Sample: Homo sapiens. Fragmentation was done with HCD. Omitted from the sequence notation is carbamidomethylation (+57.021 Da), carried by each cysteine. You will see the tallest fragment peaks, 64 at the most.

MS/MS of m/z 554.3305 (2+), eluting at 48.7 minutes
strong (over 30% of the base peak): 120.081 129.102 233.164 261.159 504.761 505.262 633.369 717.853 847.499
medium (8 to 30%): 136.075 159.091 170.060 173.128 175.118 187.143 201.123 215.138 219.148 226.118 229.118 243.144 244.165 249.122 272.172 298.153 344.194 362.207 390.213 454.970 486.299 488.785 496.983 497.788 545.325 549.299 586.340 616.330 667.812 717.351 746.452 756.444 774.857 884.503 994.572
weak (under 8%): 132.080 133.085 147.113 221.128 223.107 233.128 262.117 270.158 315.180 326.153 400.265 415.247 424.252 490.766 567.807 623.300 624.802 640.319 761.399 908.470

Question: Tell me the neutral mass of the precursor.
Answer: 1106.646 Da, the result of (m/z minus 1.00728) times 2.

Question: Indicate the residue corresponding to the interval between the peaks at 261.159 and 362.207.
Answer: With a residue mass of 101.048, threonine (T) matches the gap of 101.048.

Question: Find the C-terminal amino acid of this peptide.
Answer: K, lysine.

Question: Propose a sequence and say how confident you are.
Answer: IFTLFNKPK
Confidence in the match: almost certain

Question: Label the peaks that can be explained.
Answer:
120.081	F immonium
129.102	y1-H2O+
147.113	y1+
187.143	TL-CO internal
215.138	TL internal
221.128	FT-CO internal
233.164	a2+
243.144	NK internal
244.165	y2+
249.122	FT internal
261.159	b2+
262.117	FN internal
344.194	b3-H2O+
362.207	b3+
390.213	FNK internal
415.247	y7-H2O++
424.252	y7++
486.299	y4+
488.785	y8-H2O++
497.788	y8++
545.325	precursor-H2O++
633.369	y5+
746.452	y6+
847.499	y7+
994.572	y8+

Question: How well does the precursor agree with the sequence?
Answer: m/z calculated: 554.3317. Resulting error: -2.1 ppm.

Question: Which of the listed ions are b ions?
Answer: b2 and b3.

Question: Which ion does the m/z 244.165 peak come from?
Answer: The peak at m/z 244.165 comes from y2+, that is, the last 2 residues (PK), charge 1+.

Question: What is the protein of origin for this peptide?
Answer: Raftlin (RFTN1, Q14699), residues 279 to 287.